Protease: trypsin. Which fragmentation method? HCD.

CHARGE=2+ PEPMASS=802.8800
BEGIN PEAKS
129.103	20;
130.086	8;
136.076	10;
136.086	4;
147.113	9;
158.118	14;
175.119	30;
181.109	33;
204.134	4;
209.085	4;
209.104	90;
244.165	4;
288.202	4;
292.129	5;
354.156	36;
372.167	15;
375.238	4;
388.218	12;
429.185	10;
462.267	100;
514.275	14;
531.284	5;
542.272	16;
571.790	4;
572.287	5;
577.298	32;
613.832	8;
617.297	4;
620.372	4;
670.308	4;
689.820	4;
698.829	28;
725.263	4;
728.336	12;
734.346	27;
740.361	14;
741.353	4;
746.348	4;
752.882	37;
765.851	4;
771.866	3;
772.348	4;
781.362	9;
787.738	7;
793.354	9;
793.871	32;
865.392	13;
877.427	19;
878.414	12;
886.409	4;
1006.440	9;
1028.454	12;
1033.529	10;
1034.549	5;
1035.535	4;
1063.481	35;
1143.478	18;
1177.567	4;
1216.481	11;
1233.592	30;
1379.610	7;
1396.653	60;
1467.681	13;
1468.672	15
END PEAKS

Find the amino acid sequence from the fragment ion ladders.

The neutral mass is 1603.745 Da for the 2+ precursor at m/z 802.8800.

y ladder, starting at 19.018 for water plus a proton, read from the C-terminus:
y1 175.119: +156.101 = R
y3 375.238: +200.119 = a gap consistent with L/I + S, or T + V
y4 462.267: +87.029 = S
y5 577.298: +115.031 = perhaps D
y6 740.361: +163.063 = Y
y7 877.427: +137.066 = H
y9 1063.481: +186.054 = a gap consistent with A + D, or E + G
y11 1233.592: +170.111 = a gap consistent with A + V, or G + L/I
y12 1396.653: +163.061 = Y
y13 1467.681: +71.028 = A
Delta (MH+ - last y): 137.07 = H

The b series is read from the N-terminus and starts from a proton (1.007):
b2 209.104: +208.097 = a gap consistent with A + H
b3 372.167: +163.063 = Y
b4 429.185: +57.018 = G
b5 542.272: +113.087 = L/I
b(n) 728.336: +186.064 = a gap consistent with W, or A + D, or E + G
b(n) 865.392: +137.056 = H
b(n) 1028.454: +163.062 = Y
b(n) 1143.478: +115.024 = perhaps D

These steps get as far as HAYGL[186.064]HY[115.024]S[200.119]R, leaving the gaps open. L is written for L/I.

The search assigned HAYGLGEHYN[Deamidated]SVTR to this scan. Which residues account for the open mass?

186.064: GE, 186.064 by calculation
115.024: N[Deamidated], 115.027 by calculation
200.119: VT, 200.116 by calculation
Its calculated mass is 1603.738 Da, and the precursor gives 1603.745.

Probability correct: 90%
Interpreted peaks: 462.267 [y4] | 209.104 [b2] | 1396.653 [y12] | 354.156 [b3-H2O] | 1063.481 [y9] | 181.109 [a2] | 793.871 [precursor-H2O^2] | 577.298 [y5] | 1233.592 [y11] | 175.119 [y1] | 698.829 [y12^2] | 734.346 [y13^2] | 877.427 [y7] | 1143.478 [b10] | 542.272 [b5] | 1468.672 [y13 13C] | 372.167 [b3] | 740.361 [y6] | 514.275 [a5] | 865.392 [b8] | 1467.681 [y13] | 1028.454 [b9] | 728.336 [b7] | 429.185 [b4] | 136.076 [Y immonium] | 1006.440 [y8] | 1379.610 [y12-NH3] | 292.129 [internal AYG] | 617.297 [y11^2] | 375.238 [y3] | 689.820 [y12-H2O^2]